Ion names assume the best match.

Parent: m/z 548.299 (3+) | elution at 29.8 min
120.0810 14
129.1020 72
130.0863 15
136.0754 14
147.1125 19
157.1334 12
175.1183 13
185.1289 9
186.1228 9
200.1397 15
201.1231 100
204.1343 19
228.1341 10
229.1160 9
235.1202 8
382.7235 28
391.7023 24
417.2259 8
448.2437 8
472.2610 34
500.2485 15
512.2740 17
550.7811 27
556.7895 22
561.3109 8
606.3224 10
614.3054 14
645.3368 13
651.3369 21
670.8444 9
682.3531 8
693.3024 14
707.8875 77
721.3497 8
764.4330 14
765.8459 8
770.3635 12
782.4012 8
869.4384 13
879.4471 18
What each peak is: 147.1125 = y1 | 204.1343 = y2 | 764.4330 = y7 | 382.7235 = y7^2 | 707.8875 = y12^2 | 472.2610 = y12^3 | 229.1160 = b2 | 645.3368 = b5 | 879.4471 = b7 | 614.3054 = b10^2 | 670.8444 = b11^2 | 129.1020 = y1-H2O | 130.0863 = y1-NH3 | 186.1228 = y2-H2O | 201.1231 = a2 | 200.1397 = NL-CO internal | 228.1341 = NL internal | 235.1202 = PH internal | 417.2259 = PYR internal | 561.3109 = PHNLV internal | 651.3369 = PYRPH internal | 136.0754 = Imm-Y
Hits:
1. DLPYRPHPHNLVGK: 99%
Mods: none
Molecular formula: C75H115N23O19
Intensity explained: 69%
Backbone bonds with an ion: 7 of 13
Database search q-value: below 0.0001
Measured neutral mass: 1641.875 Da

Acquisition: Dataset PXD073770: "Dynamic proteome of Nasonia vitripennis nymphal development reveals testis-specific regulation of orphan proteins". The analysed material came from Nasonia vitripennis. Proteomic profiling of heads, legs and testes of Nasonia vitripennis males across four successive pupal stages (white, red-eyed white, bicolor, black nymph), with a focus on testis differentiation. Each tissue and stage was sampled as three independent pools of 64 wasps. Digestion was done with trypsin. Tandem mass spectra were obtained on Q Exactive HF.